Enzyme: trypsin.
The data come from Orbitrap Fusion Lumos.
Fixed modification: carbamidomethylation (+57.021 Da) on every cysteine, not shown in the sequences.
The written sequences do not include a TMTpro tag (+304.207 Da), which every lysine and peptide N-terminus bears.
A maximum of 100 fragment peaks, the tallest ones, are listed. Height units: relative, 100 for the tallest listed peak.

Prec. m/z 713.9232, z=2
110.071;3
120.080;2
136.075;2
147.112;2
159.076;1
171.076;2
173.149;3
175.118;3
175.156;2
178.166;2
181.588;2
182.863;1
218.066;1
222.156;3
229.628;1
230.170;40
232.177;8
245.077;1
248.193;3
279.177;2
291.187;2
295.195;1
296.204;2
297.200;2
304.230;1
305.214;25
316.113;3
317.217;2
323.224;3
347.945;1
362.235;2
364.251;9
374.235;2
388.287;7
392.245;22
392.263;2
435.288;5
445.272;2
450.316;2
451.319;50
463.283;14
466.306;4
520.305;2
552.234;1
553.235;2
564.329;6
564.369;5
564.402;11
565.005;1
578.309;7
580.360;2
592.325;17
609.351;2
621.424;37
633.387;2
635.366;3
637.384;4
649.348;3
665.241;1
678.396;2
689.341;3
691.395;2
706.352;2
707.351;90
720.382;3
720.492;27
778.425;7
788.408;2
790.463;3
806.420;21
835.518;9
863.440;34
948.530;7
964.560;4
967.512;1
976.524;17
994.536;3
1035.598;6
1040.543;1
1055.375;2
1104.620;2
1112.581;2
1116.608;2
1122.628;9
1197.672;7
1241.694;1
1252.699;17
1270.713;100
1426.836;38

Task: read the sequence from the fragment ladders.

The precursor, m/z 713.9232 with charge state 2+, has neutral mass 1425.832 Da.

y series, C-terminal residue first, counted from water plus a proton (19.018):
y1 451.319: +432.301 = K(+304.21)
y2 564.402: +113.083 = L/I
y3 621.424: +57.022 = G
y4 720.492: +99.068 = V
y5 835.518: +115.026 = D
y6 964.560: +129.042 = E
y7 1035.598: +71.038 = A
Last y ion to whole peptide (MH+): 391.24 = S with the terminal +304.21

Reading the b ions from the N-terminus, with a proton (1.007) as the start:
b1 392.245: +391.238 = S with the terminal +304.21
b2 463.283: +71.038 = A
b3 592.325: +129.042 = E
b4 707.351: +115.026 = D
b5 806.420: +99.069 = V
b6 863.440: +57.020 = G
b7 976.524: +113.084 = L/I
From the last b ion to the whole peptide (MH+ - H2O): 432.30 = K(+304.21)

Matched to SAEDVGLK, 1425.832 Da calc. The mass differences alone cannot distinguish L from I.

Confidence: 99%
Fragment assignments: 451.319 [y1], 564.402 [y2], 621.424 [y3], 720.492 [y4], 835.518 [y5], 964.560 [y6], 1035.598 [y7], 392.245 [b1], 463.283 [b2], 592.325 [b3], 707.351 [b4], 806.420 [b5], 863.440 [b6], 976.524 [b7], 445.272 [b2-H2O], 689.341 [b4-H2O], 788.408 [b5-H2O], 364.251 [a1], 435.288 [a2], 564.329 [a3], 778.425 [a5], 948.530 [a7], 1426.836 [prec], 245.077 [int ED], 316.113 [int AED], 305.214 [intact tag]